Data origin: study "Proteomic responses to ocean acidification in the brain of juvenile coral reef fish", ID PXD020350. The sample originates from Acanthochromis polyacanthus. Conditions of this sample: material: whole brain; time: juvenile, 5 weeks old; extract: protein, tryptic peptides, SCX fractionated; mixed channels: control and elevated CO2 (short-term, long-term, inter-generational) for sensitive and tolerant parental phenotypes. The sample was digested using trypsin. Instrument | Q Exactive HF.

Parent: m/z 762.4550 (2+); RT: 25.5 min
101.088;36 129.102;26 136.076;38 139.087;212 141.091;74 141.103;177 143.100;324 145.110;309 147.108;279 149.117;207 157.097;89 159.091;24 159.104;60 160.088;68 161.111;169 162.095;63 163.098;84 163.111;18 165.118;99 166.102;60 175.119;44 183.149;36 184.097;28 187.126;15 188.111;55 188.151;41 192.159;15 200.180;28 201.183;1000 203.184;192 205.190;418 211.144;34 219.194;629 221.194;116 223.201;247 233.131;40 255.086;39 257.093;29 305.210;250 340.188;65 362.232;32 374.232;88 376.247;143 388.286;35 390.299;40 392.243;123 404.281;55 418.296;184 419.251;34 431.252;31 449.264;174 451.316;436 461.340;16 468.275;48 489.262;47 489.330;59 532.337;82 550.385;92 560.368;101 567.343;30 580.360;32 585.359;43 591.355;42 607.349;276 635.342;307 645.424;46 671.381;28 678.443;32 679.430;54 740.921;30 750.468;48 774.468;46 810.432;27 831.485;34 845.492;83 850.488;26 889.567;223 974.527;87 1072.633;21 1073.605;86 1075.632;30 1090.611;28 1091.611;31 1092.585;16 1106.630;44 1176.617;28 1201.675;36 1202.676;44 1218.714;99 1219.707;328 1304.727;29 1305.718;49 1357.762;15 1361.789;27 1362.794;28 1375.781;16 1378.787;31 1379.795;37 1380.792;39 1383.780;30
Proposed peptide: (+304.21)-SGWPLEVK(+304.21)
Reliability: 99%
Other possibilities: none in contention
Elemental formula: C57[13C]14H114N16[15N]2O18
Share of listed intensity explained: 22%
Bond coverage: 6 of 7
Protein: Aconitate hydratase, mitochondrial (A0A3Q1EXI7)
Location: 371-378
Neutral mass: 1522.895 Da
Peak assignments: immonium W = 159.091, cleaved tag = 305.210, b1 = 392.243, b2-H2O = 431.252, b2 = 449.264, y1 = 451.316, y2 = 550.385, a3 = 607.349, b3 = 635.342, y3 = 679.430, b5 = 845.492, y5 = 889.567, b6 = 974.527, b7 = 1073.605, y6 = 1075.632